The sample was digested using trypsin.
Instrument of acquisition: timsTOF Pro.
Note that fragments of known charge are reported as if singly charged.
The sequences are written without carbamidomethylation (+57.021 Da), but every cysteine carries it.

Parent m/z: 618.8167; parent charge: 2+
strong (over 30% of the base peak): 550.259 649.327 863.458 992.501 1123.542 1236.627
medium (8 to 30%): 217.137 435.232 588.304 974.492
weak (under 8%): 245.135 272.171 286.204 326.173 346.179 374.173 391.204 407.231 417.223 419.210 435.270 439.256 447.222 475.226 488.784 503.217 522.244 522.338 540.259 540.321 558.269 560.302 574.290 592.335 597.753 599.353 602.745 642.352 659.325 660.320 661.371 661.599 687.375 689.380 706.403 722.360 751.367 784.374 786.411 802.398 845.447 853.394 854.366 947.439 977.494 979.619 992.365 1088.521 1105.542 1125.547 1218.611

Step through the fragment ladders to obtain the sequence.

Precursor m/z 618.8167 at 2+ works out to 1235.619 Da neutral mass.

Stepping through the y ions from the C-terminus, beginning from water plus a proton (19.018):
y2 272.171: +253.153 = a gap (could be P + R, in either order)
y3 435.232: +163.061 = Y
y4 550.259: +115.027 = D
y5 649.327: +99.068 = V
y? 863.458: +214.131 = a gap (could be L/I + T, in either order)
y? 992.501: +129.043 = E
y? 1123.542: +131.041 = M
What is left from the last y ion to MH+: 113.08 = L/I

Reading the b ions from the N-terminus, with a proton (1.007) as the start:
b? 374.173: +373.166 = residues not identified by this step
b? 588.304: +214.131 = a gap (could be L/I + T, in either order)
b? 687.375: +99.071 = V
b? 802.398: +115.023 = D
MH+ - H2O - last b ion: 416.22 = residues not identified by this step

What the steps support is LME{214.131}VDY{253.153}; they leave the rest open. Read L as L or I.

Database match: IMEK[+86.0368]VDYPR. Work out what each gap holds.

K[+86.0368] weighs 214.132, for the gap of 214.131.
PR weighs 253.154, for the gap of 253.153.
The whole peptide comes to 1235.622 Da, against 1235.619 measured.

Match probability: 0.90
Ions assigned:
| m/z | ion |
|---|---|
| 217.137 | a2 |
| 272.171 | y2 |
| 346.179 | a3 |
| 374.173 | b3 |
| 417.223 | y3-18 |
| 435.232 | y3 |
| 550.259 | y4 |
| 574.290 | MEK[+86.0368]V internal |
| 588.304 | b4 |
| 649.327 | y5 |
| 687.375 | b5 |
| 802.398 | b6 |
| 845.447 | y6-18 |
| 863.458 | y6 |
| 974.492 | y7-18 |
| 992.501 | y7 |
| 1123.542 | y8 |
| 1236.627 | prec |